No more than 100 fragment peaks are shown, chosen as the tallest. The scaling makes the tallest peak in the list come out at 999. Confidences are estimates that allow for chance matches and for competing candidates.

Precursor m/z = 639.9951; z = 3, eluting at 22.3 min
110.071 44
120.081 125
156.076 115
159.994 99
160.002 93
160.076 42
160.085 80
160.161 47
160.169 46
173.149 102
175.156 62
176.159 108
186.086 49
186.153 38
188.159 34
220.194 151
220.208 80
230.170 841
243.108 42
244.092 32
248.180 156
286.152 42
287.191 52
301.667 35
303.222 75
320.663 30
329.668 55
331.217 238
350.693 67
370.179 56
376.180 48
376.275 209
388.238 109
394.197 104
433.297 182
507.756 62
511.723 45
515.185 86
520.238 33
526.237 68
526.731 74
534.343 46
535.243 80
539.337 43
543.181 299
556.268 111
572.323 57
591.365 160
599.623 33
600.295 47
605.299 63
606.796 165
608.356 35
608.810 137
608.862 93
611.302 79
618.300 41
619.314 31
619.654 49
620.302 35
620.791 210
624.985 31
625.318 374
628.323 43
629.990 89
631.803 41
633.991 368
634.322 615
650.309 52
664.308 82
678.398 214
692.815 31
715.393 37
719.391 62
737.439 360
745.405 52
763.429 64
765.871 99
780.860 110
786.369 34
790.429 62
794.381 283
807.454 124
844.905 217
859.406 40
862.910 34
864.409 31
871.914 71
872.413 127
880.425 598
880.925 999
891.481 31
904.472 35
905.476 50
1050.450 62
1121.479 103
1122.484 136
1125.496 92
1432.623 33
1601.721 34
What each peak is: immonium F (120.081), tag ion (230.170), a1 (303.222), b1 (331.217), y1 (376.275), b2 (388.238), y2 (433.297), y8++ (507.756), y3 (534.343), b4 (572.323), y4 (591.365), y10++ (600.295), precursor-H2O+++ (633.991), precursor-NH3+++ (634.322), y5 (678.398), b5 (719.391), y13++ (765.871), b6 (790.429), y14++ (794.381), b7 (904.472)
ID: [TMT6plex]-TGPSFANANESGTGK[TMT6plex] plus a sodium ion in place of a proton (+21.982 Da), site not determined
Posterior probability: 0.90
Next best: -
From protein: ABC transporter substrate-binding protein (DQK91_19555, A0A6P1ZEQ2)
Position in protein: 176-190
Organism: Oceanidesulfovibrio marinus

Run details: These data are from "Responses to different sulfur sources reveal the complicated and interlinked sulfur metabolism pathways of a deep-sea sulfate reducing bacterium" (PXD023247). The sample was taken from Oceanidesulfovibrio marinus. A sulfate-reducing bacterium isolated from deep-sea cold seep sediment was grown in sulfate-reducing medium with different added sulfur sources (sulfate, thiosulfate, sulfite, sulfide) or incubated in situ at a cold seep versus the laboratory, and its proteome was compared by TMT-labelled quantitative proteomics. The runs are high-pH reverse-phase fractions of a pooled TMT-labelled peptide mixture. Experimental condition: run type: fraction series; strain: CS1; material: cells. The protease here was trypsin. The fragmentation method was HCD, and the measurements were made on Q Exactive Plus.